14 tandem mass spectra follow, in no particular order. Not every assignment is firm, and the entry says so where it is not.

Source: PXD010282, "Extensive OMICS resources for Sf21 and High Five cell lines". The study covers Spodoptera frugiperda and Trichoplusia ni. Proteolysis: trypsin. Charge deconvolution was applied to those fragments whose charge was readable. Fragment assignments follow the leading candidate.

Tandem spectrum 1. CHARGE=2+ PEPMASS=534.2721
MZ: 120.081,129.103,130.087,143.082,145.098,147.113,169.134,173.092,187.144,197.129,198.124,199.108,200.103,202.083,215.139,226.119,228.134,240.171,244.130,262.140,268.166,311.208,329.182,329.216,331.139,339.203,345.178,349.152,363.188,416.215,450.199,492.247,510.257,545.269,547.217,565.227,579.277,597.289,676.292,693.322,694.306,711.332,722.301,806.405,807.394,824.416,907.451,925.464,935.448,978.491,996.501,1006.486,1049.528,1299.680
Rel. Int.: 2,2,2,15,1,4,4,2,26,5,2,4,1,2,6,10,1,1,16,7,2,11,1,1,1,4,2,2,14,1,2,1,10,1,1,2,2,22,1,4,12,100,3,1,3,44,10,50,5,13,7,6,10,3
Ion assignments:
- 147.113: y1 +K
- 262.140: y2 +D
- 363.188: y3 +T
- 510.257: y4 +F
- 597.289: y5 +S
- 711.332: y6 +N
- 824.416: y7 +I
- 925.464: y8 +T
- 996.501: y9 +A
- 143.082: b2 +AA
- 244.130: b3 +T
- 806.405: b8
- 129.103: y1-H2O
- 130.087: y1-NH3
- 345.178: y3-H2O
- 492.247: y4-H2O
- 579.277: y5-H2O
- 693.322: y6-H2O
- 694.306: y6-NH3
- 807.394: y7-NH3
- 907.451: y8-H2O
- 978.491: y9-H2O
- 226.119: b3-H2O
- 339.203: b4-H2O
- 145.098: internal AT-CO
- 173.092: internal AT
- 187.144: internal TI-CO
- 197.129: internal TI-H2O
- 202.083: internal NS
- 215.139: internal TI
- 228.134: internal IN
- 329.182: internal TIN
- 331.139: internal NSF-H2O
- 349.152: internal NSF
- 416.215: internal TINS
- 450.199: internal NSFT
- 120.081: immonium F
Peptide call: AATINSFTDK
Confidence: near certain, 99%

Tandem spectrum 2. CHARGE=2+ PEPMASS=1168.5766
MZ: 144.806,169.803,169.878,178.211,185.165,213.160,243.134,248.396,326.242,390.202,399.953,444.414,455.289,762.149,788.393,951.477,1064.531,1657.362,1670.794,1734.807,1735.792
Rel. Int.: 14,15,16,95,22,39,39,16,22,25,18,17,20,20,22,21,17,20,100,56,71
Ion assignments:
- 1064.531: y9
- 1734.807: y15
- 213.160: b2 +LV
- 326.242: b3 +L
- 455.289: b4 +E
- 788.393: y7-CH4SO
- 1670.794: y15-CH4SO
- 185.165: a2
- 390.202: internal LEF
Peptide call: LVLEFPSNEDQIVEVTSNM[Oxidation]R
Confidence: very likely, 90%

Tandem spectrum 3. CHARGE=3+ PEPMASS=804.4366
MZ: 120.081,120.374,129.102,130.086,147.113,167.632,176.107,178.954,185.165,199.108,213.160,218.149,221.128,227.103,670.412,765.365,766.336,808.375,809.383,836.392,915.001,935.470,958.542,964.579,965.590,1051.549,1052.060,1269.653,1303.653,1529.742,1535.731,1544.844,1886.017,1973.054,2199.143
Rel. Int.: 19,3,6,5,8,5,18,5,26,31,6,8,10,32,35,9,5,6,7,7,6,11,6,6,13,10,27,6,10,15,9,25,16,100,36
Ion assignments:
- 147.113: y1 +K
- 218.149: y2 +A
- 670.412: y6
- 1544.844: y14
- 915.001: y17++ +GNL
- 1886.017: y18 +G
- 1973.054: y19 +S
- 1051.549: y20++ +E
- 2199.143: y21 +P
- 213.160: b2 +VI
- 129.102: y1-H2O
- 130.086: y1-NH3
- 185.165: a2
- 199.108: internal PE-CO
- 227.103: internal PE
- 120.081: immonium F
Peptide call: VIPESGGNLAGFSIQRDPLEIAK
Confidence: very likely, 90%

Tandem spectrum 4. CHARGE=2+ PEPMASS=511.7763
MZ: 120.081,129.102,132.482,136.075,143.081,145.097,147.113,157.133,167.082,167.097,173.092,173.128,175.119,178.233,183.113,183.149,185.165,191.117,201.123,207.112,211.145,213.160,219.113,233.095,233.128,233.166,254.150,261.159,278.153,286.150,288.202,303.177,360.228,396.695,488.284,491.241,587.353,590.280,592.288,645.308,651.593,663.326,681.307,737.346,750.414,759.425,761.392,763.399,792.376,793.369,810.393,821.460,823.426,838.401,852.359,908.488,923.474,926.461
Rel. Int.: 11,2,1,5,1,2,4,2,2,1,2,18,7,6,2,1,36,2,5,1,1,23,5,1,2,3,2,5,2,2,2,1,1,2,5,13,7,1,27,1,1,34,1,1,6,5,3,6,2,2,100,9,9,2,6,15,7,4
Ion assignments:
- 175.119: y1 +R
- 303.177: y2 +Q
- 491.241: y4 +GM
- 592.288: y5 +T
- 663.326: y6 +A
- 810.393: y7 +F
- 923.474: y8 +L
- 213.160: b2 +VL
- 360.228: b3 +F
- 286.150: y2-NH3
- 645.308: y6-H2O
- 792.376: y7-H2O
- 793.369: y7-NH3
- 396.695: y7-H2O++
- 185.165: a2
- 145.097: internal AT-CO
- 173.092: internal AT
- 191.117: internal FA-CO
- 219.113: internal FA
- 233.166: internal LF-CO
- 261.159: internal LF
- 120.081: immonium F
Peptide call: VLFATGMQR
Confidence: near certain, 99%

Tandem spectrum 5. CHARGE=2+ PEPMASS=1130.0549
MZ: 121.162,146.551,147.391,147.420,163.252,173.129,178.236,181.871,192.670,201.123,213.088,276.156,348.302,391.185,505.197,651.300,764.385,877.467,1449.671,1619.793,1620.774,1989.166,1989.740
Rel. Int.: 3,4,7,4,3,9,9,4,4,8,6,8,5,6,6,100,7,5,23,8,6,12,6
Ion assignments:
- 276.156: y2 +EK
- 391.185: y3 +D
- 651.300: y5 +PY
- 764.385: y6 +L
- 877.467: y7 +L
- 1449.671: y12
- 1619.793: y14 +GI
- 201.123: b2 +SL
- 173.129: a2
- 213.088: internal PD
- 505.197: internal PYDE
Peptide call: SLNPDLGIDEQAELLPYDEK
Confidence: very likely, 90%

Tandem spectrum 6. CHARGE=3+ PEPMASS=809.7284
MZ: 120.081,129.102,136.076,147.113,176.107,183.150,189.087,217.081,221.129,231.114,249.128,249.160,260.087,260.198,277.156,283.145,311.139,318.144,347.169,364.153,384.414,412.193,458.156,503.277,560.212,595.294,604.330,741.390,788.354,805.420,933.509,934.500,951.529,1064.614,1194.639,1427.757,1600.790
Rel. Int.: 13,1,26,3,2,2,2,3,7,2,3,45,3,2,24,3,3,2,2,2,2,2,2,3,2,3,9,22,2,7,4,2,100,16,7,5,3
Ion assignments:
- 147.113: y1 +K
- 260.198: y2 +L
- 604.330: y5 +TNE
- 741.390: y6 +H
- 951.529: y8 +PI
- 1064.614: y9 +I
- 1427.757: y12 +SFE
- 277.156: b2 +LY
- 129.102: y1-H2O
- 934.500: y8-NH3
- 249.160: a2
- 189.087: internal TS
- 217.081: internal SE
- 260.087: internal SGD
- 283.145: internal YF-CO
- 311.139: internal YF
- 364.153: internal SFE
- 120.081: immonium F
- 136.076: immonium Y
Peptide call: LYFTSESGDSFEIPIHTNELK
Confidence: very likely, 90%

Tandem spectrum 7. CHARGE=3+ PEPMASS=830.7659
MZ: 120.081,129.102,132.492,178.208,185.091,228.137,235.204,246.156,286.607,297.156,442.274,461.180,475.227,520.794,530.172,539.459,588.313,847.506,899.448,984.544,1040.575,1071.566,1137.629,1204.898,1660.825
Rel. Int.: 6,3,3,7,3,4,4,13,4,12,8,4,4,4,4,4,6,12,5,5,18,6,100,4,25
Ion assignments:
- 246.156: y2 +AR
- 475.227: y5 +GGD
- 588.313: y6 +L
- 1040.575: y10
- 520.794: y10++
- 1137.629: y11 +P
- 228.137: b3 +GGL
- 899.448: b10
- 185.091: internal SP
- 297.156: internal PAQ
Peptide call: GGLAEDGSVIPAQASPPELLLGGDAR
Confidence: very likely, 90%

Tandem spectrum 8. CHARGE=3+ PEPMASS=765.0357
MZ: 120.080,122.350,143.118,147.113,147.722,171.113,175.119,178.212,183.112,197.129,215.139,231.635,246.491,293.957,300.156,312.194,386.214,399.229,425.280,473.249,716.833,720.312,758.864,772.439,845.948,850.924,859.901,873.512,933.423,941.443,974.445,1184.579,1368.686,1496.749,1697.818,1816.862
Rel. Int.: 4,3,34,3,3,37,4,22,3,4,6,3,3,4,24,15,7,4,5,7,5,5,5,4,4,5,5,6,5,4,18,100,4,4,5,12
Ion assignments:
- 175.119: y1 +R
- 386.214: y3 +PN
- 473.249: y4 +S
- 974.445: y8
- 1184.579: y10 +PI
- 716.833: y12++ +TM[Oxidation]
- 171.113: b2 +GL
- 300.156: b3 +E
- 1816.862: y16-CH4SO
- 143.118: a2
- 120.080: immonium F
Peptide call: GLEIVSDFTM[Oxidation]PISYNHSPNR
Confidence: very likely, 90%

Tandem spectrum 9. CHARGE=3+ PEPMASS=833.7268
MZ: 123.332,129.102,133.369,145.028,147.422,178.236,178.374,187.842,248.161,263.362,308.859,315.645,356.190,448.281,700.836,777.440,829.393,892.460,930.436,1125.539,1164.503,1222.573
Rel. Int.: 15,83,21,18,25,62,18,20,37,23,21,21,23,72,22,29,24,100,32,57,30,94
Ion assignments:
- 248.161: y2 +TK
- 448.281: y4 +SI
- 777.440: y7 +SEI
- 892.460: y8 +D
- 1222.573: y11 +NSE
- 829.393: b7
- 930.436: b8 +T
- 1164.503: b10 +M[Oxidation]S
- 129.102: y1-H2O
Peptide call: VKDEELDTM[Oxidation]SINSEDSEISITK
Confidence: very likely, 90%

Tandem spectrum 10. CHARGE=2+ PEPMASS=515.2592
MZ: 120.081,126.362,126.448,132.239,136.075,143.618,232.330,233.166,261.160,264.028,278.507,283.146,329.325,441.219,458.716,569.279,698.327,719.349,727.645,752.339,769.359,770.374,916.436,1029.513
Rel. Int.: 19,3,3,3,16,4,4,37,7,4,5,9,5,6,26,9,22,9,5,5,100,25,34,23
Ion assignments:
- 441.219: y3 +HER
- 569.279: y4 +Q
- 698.327: y5 +E
- 769.359: y6 +A
- 916.436: y7 +F
- 458.716: y7++
- 261.160: b2 +LF
- 752.339: y6-NH3
- 233.166: a2
- 1029.513: precursor
- 120.081: immonium F
Peptide call: LFAEQHER
Confidence: near certain, 99%

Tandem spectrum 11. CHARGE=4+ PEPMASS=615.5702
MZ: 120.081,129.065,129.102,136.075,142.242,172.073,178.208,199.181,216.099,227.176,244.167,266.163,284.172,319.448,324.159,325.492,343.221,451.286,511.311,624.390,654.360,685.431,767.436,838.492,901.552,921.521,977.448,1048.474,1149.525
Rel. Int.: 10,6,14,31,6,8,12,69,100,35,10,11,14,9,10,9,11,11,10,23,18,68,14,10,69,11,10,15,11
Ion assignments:
- 284.172: y2 +HK
- 654.360: y5 +IEQ
- 767.436: y6 +L
- 838.492: y7 +A
- 227.176: b2 +LL
- 129.102: y1-H2O
- 266.163: y2-H2O
- 921.521: y8-CH4SO
- 199.181: a2
Peptide call: LLAGDAPVHGDLDTVM[Oxidation]ALIEQHK
Confidence: toss-up, 60%

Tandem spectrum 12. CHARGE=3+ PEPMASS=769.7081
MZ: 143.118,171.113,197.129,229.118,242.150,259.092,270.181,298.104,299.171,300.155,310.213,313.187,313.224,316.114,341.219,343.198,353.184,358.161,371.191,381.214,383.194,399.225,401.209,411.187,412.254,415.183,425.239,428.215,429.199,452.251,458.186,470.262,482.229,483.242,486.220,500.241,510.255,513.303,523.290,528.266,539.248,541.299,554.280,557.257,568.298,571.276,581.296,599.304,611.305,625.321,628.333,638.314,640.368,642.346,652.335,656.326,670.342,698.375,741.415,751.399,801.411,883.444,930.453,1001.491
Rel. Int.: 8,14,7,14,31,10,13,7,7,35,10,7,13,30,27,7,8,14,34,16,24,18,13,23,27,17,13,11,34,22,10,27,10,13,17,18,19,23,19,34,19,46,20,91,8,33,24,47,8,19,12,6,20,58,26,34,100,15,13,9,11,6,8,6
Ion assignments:
- 930.453: y8
- 1001.491: y9 +A
- 801.411: b7
- 401.209: b7++
- 625.321: y5-H2O
Peptide call: RLLDESSTFGEAAESAEPELR
Confidence: toss-up, 60%

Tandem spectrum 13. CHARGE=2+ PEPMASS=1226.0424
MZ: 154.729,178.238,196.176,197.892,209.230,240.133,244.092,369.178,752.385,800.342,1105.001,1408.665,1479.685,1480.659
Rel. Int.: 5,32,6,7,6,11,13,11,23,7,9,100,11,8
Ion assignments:
- 752.385: y6
- 1408.665: y11
- 1479.685: y12 +A
- 244.092: b2 +DQ
- 240.133: internal PAA
- 369.178: internal PAAE
Peptide call: DQPAAEGSSEAPQNMWSEEFIK
Confidence: toss-up, 60%

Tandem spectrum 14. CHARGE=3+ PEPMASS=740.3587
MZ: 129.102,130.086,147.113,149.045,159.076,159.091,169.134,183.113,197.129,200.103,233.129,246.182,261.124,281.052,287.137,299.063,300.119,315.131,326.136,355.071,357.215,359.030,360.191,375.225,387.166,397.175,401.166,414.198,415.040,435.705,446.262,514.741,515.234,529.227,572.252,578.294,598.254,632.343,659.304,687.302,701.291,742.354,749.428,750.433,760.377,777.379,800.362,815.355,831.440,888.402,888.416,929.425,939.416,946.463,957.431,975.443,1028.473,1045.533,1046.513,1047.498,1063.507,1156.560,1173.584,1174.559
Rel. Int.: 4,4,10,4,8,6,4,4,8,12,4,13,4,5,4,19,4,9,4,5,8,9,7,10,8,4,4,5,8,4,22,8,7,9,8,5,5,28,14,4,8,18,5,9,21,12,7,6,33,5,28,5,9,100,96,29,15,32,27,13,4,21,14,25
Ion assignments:
- 147.113: y1 +K
- 246.182: y2 +V
- 375.225: y3 +E
- 446.262: y4 +A
- 632.343: y5 +W
- 831.440: y7 +AQ
- 946.463: y8 +D
- 1045.533: y9 +V
- 1173.584: y10 +Q
- 197.129: b2 +VP
- 360.191: b3 +Y
- 659.304: b6 +PSD
- 888.416: b8 +TQ
- 975.443: b9 +S
- 129.102: y1-H2O
- 130.086: y1-NH3
- 357.215: y3-H2O
- 1156.560: y10-NH3
- 578.294: y10-H2O++
- 957.431: b9-H2O
- 1028.473: b10-H2O
- 169.134: a2
- 159.076: internal SA
- 200.103: internal AQ
- 233.129: internal PY-CO
- 261.124: internal PY
- 287.137: internal QSA
- 300.119: internal PSD
- 315.131: internal DAQ
- 387.166: internal WAE
- 401.166: internal PSDT
- 414.198: internal AQVD
- 529.227: internal PSDTQ
- 159.091: immonium W
Peptide call: VPYPSDTQSAQVDAQWAEVK
Confidence: near certain, 99%